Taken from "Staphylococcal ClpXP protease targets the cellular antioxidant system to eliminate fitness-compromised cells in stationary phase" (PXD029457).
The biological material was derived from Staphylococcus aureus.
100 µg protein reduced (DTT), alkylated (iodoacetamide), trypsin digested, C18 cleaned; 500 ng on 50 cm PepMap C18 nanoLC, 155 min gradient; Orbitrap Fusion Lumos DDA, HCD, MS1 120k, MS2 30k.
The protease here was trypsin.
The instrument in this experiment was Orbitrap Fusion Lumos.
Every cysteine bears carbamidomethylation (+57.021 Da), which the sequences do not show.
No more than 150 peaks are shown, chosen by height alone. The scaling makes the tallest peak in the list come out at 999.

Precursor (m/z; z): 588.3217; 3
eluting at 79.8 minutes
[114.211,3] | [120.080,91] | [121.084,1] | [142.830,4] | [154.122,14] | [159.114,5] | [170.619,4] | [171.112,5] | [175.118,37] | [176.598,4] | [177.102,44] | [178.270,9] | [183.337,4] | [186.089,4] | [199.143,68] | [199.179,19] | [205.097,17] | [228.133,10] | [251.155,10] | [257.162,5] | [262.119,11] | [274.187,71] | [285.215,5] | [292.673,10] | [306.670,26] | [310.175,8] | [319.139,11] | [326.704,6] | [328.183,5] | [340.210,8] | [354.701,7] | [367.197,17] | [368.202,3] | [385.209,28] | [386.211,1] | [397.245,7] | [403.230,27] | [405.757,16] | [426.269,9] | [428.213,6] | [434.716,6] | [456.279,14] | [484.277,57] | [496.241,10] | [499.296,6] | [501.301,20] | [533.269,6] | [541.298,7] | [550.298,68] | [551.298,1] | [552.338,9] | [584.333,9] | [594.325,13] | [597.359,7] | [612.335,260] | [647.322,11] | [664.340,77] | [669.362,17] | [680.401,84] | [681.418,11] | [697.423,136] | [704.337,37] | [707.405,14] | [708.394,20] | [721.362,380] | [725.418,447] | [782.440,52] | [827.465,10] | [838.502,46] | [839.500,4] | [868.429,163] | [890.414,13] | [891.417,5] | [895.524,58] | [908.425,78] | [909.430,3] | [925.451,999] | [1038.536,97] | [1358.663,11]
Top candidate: GEK(but)VQLIGFGNFEVR, high
Mods: butyrylation on K3
Formula: C81H127N21O23
Monoisotopic mass: 1761.9414 Da
Bond coverage: 12 of 14
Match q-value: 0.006
Precursor neutral mass: 1761.943 Da
Fragment annotation:
mz,ion
120.080,imm(F)
121.084,imm(F) M+1
171.112,internal-IG
175.118,y1
177.102,internal-GF-CO
205.097,internal-GF
228.133,internal-VQ
257.162,y2-NH3
262.119,internal-NF
274.187,y2
306.670,b5²⁺
319.139,internal-FGN
354.701,b6-NH3²⁺
367.197,b3-H2O
368.202,b3-H2O M+1
385.209,b3
386.211,b3 M+1
403.230,y3
426.269,internal-K(but)VQ
434.716,y7²⁺
456.279,a4
484.277,b4
533.269,y4-NH3
550.298,y4
551.298,y4 M+1
594.325,b5-H2O
612.335,b5
664.340,y5
697.423,a6
704.337,y6-NH3
707.405,b6-H2O
708.394,b6-NH3
721.362,y6
725.418,b6
838.502,b7
839.500,b7 M+1
868.429,y7
895.524,b8
908.425,y8-NH3
909.430,y8-NH3 M+1
925.451,y8
1038.536,y9